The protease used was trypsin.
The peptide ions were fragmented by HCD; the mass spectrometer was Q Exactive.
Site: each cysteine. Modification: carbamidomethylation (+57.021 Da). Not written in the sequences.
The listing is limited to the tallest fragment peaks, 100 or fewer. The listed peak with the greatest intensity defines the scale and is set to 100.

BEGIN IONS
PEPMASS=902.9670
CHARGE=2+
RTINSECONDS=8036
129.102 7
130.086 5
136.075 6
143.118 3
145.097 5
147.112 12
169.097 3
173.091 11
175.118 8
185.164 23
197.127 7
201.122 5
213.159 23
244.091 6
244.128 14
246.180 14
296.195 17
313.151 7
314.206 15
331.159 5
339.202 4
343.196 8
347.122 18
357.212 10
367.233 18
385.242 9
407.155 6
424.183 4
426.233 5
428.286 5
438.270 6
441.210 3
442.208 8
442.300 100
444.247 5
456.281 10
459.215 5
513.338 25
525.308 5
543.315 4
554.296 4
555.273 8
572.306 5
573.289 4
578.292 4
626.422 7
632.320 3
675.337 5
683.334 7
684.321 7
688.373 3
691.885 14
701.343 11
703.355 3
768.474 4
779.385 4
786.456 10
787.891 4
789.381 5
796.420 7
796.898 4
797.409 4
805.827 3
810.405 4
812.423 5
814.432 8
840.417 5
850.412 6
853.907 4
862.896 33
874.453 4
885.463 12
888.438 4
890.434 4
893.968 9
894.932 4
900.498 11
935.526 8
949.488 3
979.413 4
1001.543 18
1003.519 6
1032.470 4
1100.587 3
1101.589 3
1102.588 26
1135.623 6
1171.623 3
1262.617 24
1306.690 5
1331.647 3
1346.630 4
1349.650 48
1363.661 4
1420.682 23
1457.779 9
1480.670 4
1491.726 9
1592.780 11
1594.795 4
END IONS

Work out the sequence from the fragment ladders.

The neutral mass calculated from the precursor m/z 902.9670 and charge 2+ is 1803.919 Da.

y series (read from the C-terminus; start 19.018, water plus a proton):
y1 147.112: +128.094 = K
y2 246.180: +99.068 = V
y4 442.300: +196.120 = a gap that may be P + V (this step gives no order)
y5 513.338: +71.038 = A
y6 626.422: +113.084 = L/I
y7 786.456: +160.034 = C(+57.02)
y8 900.498: +114.042 = N
y9 1001.543: +101.045 = T
y10 1102.588: +101.045 = T
y11 1262.617: +160.029 = C(+57.02)
y12 1349.650: +87.033 = S
y13 1420.682: +71.032 = A
y14 1491.726: +71.044 = A
y15 1592.780: +101.054 = T
End of the y ladder to MH+: 212.15 = a gap that may be L/I + V (this step gives no order)

Start at 1.007 (a proton) and follow the b series from the N-terminus:
b2 213.159: +212.152 = a gap that may be L/I + V (this step gives no order)
b3 314.206: +101.047 = T
b4 385.242: +71.036 = A
b5 456.281: +71.039 = A
b6 543.315: +87.034 = S
b7 703.355: +160.040 = C(+57.02)

Putting the steps together: (212.152 Da)TAASCTTNCLA(196.120 Da)VK. This is not a full sequence. L = Leu or Ile.

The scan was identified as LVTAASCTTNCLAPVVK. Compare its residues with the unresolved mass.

212.152 = LV (calculated 212.152)
196.120 = PV (calculated 196.121)
The whole peptide comes to 1803.922 Da, against 1803.919 measured.

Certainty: 0.99
Identified fragments: 147.11 [y1] | 246.18 [y2] | 442.30 [y4] | 513.34 [y5] | 626.42 [y6] | 786.46 [y7] | 900.50 [y8] | 1001.54 [y9] | 1102.59 [y10] | 1262.62 [y11] | 1349.65 [y12] | 675.34 [y12^2] | 1420.68 [y13] | 1491.73 [y14] | 1592.78 [y15] | 796.90 [y15^2] | 213.16 [b2] | 314.21 [b3] | 385.24 [b4] | 456.28 [b5] | 543.32 [b6] | 703.36 [b7] | 129.10 [y1-H2O] | 130.09 [y1-NH3] | 1331.65 [y12-H2O] | 787.89 [y15-H2O^2] | 296.20 [b3-H2O] | 367.23 [b4-H2O] | 438.27 [b5-H2O] | 525.31 [b6-H2O] | 185.16 [a2] | 428.29 [a5] | 893.97 [precursor-H2O^2] | 145.10 [int. TA-CO] | 169.10 [int. AP] | 173.09 [int. TA] | 197.13 [int. PV] | 201.12 [int. VT] | 244.13 [int. TAA] | 331.16 [int. TAAS] | 343.20 [int. VTAA] | 442.21 [int. CLAP]